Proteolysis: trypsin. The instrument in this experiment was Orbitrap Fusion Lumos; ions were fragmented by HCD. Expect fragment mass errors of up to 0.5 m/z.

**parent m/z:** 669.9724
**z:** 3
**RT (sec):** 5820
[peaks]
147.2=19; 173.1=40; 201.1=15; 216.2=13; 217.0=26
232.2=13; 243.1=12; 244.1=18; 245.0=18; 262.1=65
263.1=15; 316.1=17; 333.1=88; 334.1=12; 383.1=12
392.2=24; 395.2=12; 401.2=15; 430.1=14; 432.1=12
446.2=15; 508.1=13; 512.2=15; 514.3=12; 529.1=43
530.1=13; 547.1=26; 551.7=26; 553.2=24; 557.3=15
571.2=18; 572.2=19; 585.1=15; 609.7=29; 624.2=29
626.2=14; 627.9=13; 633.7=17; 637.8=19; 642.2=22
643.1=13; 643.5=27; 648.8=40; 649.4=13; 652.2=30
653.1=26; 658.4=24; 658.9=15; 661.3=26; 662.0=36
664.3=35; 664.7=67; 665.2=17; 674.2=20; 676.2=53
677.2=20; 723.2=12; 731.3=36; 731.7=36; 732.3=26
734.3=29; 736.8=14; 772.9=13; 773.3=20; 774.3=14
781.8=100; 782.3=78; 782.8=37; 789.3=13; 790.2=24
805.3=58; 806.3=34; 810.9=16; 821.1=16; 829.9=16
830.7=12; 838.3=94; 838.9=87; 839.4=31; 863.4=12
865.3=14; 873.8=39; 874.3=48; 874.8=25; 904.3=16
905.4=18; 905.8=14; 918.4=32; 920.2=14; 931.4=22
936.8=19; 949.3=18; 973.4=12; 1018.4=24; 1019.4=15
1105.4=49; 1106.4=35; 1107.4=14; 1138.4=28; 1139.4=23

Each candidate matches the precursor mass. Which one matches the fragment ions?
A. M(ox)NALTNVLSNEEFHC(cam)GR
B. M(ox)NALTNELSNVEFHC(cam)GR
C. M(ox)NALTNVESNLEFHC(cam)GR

Option B. Compare the matched b and y ions: 16 for A, 22 for B and 17 for C.

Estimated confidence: 99%
Annotated peaks:
781.8,y13++
838.3,y14++
333.1,b3
262.1,b2
805.3,y6
676.2,y5
1105.4,y9
874.3,y15++
529.1,y4
731.3,y12++
1106.4,y9 isotope
664.3,precursor-H2O+++
806.3,y6 isotope
609.7,y10++
661.3,b6
1018.4,y8
553.2,y9++ or b10++
790.2,b7
392.2,y3
931.4,y16++
677.2,y5 isotope
674.2,y11++
245.0,b2-NH3
904.3,y7
446.2,b4
512.2,y4-NH3
1019.4,y8 isotope
232.2,y2
530.1,y4 isotope